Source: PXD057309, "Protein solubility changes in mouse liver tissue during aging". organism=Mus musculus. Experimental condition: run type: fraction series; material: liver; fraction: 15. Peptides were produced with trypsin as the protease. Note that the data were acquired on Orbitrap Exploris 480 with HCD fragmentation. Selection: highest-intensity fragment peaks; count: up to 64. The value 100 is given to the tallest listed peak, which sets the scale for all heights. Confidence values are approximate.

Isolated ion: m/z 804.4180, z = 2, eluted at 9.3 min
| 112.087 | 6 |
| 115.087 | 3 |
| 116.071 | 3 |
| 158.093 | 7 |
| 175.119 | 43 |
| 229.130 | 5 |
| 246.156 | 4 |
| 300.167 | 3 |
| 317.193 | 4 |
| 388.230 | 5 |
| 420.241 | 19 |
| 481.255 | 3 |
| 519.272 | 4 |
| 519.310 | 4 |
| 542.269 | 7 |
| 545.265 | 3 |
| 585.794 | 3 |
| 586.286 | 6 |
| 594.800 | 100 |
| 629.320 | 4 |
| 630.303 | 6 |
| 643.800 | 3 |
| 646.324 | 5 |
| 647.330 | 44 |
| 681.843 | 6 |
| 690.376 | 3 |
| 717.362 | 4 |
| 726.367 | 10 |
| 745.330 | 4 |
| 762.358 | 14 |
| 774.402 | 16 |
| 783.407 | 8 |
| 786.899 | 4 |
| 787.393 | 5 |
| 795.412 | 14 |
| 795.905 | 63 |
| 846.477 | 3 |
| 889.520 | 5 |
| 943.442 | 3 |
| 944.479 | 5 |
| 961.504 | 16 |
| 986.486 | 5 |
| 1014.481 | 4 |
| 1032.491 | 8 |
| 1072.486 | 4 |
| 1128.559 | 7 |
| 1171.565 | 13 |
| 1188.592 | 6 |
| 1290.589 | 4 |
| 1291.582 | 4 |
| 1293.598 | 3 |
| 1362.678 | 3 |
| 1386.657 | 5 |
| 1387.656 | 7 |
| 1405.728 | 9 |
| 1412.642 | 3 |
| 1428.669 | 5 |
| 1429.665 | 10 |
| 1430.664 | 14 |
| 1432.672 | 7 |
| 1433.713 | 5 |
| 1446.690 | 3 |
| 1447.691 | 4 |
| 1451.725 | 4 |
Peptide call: [TMTpro]-DVGNRDQMAAAR [secure]
Calculated mass: 1606.8170 Da | Precursor mass error: +2.7 ppm | Backbone bonds with an ion: 10 of 11 | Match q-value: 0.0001 | Source protein: Catenin alpha-1 (Ctnna1, P26231) | Location: 200-211 | Taxon: Mus musculus | Neutral mass: 1606.821 Da
What each peak is:
594.800 y11 2+
795.905 parent-NH3 2+
647.330 y6
175.119 y1
420.241 b1
961.504 b6
795.412 parent-H2O 2+
762.358 y7
1171.565 y11-NH3
1405.728 a11
158.093 y1-NH3
630.303 y6-NH3
1188.592 y11
586.286 y11-NH3 2+
681.843 b10 2+
112.087 R-NH3 immonium
944.479 b6-NH3
388.230 y4
229.130 y2-NH3
646.324 b9 2+
1433.713 b11
519.272 y5
717.362 b11 2+
246.156 y2
745.330 y7-NH3
519.310 b2
317.193 y3
846.477 b5
545.265 y10 2+
585.794 y11-H2O 2+
690.376 b4
481.255 b6 2+
300.167 y3-NH3
1362.678 b10